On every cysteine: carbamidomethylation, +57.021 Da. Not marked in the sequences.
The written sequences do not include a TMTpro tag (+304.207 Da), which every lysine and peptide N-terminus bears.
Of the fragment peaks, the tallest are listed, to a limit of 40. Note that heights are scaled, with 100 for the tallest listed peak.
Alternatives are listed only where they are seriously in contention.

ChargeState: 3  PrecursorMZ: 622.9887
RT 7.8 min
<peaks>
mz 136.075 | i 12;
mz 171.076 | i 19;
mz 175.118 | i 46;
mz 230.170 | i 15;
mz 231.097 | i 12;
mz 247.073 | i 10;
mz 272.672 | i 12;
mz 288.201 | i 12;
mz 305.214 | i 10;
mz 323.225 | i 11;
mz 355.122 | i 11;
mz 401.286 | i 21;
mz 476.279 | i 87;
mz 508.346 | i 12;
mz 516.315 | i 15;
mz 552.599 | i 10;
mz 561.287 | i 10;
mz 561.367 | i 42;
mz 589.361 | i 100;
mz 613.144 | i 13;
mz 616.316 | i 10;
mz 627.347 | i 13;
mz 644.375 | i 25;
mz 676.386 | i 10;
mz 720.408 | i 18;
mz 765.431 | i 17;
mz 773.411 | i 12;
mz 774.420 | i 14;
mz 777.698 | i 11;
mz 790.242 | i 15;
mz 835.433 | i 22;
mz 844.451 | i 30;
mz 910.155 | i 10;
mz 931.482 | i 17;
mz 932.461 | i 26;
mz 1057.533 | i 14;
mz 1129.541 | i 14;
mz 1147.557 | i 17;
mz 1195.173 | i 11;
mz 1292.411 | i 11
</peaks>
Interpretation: GNLMDTSAEQDLIR (near certain)
Calculated mass: 1865.9478 Da
Precursor error: -1.9 ppm
Intensity explained: 64%
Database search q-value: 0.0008
Observed mass: 1865.944 Da
Assignments:
mz,ion
589.361,b3
476.279,b2
175.118,y1
561.367,a3
844.451,y7
644.375,y5
835.433,b5
401.286,y3
720.408,b4
1147.557,y10
931.482,y8
516.315,y4
1129.541,y10-18
627.347,y5-17
288.201,y2
773.411,y6
305.214,whole tag
247.073,internal-MD

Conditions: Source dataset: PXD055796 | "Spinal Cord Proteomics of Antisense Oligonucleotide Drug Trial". Taxonomy: Homo sapiens. Recorded for this sample: run type: fraction series; material: spinal cord tissue; extract: high-pH reversed-phase peptide fraction; fraction: 55. Proteins were cut into peptides with trypsin. The instrument was Orbitrap Astral, and the fragmentation method was HCD.